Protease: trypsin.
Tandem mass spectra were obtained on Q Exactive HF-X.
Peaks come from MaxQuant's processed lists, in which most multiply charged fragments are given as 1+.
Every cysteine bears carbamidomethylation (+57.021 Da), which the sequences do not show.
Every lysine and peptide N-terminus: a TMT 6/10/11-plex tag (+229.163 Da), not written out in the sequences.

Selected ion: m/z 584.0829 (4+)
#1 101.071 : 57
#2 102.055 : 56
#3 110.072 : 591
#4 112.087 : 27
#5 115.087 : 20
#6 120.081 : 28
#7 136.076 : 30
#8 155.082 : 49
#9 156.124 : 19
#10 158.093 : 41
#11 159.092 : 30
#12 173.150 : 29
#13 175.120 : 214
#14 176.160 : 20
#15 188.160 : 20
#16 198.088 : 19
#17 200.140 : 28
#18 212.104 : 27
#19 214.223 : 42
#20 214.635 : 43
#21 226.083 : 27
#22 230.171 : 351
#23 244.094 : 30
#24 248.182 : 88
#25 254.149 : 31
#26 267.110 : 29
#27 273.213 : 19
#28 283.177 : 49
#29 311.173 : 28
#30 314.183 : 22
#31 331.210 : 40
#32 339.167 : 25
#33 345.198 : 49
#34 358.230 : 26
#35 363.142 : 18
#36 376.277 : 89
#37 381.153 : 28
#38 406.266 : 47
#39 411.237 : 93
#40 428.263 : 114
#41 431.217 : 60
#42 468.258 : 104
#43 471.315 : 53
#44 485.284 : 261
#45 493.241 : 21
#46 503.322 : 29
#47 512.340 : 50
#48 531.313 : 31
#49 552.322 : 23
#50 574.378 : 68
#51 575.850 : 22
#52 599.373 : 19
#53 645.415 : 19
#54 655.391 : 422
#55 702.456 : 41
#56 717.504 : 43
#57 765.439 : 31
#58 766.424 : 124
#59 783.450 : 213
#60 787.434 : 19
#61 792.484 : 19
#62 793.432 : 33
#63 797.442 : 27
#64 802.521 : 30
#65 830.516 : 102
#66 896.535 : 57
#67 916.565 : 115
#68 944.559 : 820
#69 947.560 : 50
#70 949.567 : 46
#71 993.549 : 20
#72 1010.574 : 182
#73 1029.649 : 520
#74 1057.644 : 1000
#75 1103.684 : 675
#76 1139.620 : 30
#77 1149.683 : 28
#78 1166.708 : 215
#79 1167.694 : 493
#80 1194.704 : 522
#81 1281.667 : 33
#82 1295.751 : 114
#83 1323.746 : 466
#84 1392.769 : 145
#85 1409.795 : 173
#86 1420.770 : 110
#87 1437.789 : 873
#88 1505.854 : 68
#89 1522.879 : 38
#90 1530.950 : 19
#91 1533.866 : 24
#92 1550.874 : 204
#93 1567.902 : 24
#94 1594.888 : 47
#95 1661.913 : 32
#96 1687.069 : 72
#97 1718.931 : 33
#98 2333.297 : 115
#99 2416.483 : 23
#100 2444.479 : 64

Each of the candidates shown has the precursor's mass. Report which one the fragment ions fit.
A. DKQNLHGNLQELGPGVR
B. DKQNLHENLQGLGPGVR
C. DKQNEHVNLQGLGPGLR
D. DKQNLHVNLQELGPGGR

B

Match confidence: secure
Assigned peaks:
m/z 175.120: y1
m/z 331.210: y3
m/z 428.263: y4
m/z 214.635: y4^2
m/z 485.284: y5
m/z 655.391: y7
m/z 783.450: y8
m/z 896.535: y9
m/z 1010.574: y10
m/z 1139.620: y11
m/z 345.198: b1
m/z 702.456: b2
m/z 830.516: b3
m/z 944.559: b4
m/z 1057.644: b5
m/z 1194.704: b6
m/z 1323.746: b7
m/z 1437.789: b8
m/z 1550.874: b9
m/z 158.093: y1-17
m/z 314.183: y3-17
m/z 411.237: y4-17
m/z 468.258: y5-17
m/z 766.424: y8-17
m/z 993.549: y10-17
m/z 1420.770: b8-17
m/z 1661.913: b10-17
m/z 1718.931: b11-17
m/z 802.521: a3
m/z 916.565: a4
m/z 1029.649: a5
m/z 1166.708: a6
m/z 1295.751: a7
m/z 1409.795: a8
m/z 1522.879: a9
m/z 155.082: internal GP
m/z 212.104: internal GPG
m/z 226.083: internal EN-18
m/z 244.094: internal EN
m/z 254.149: internal PGV
m/z 267.110: internal HE
m/z 311.173: internal GPGV
m/z 363.142: internal HEN-18
m/z 381.153: internal HEN
m/z 101.071: imm. Q
m/z 102.055: imm. E
m/z 110.072: imm. H
m/z 112.087: imm. R-17
m/z 230.171: cleaved tag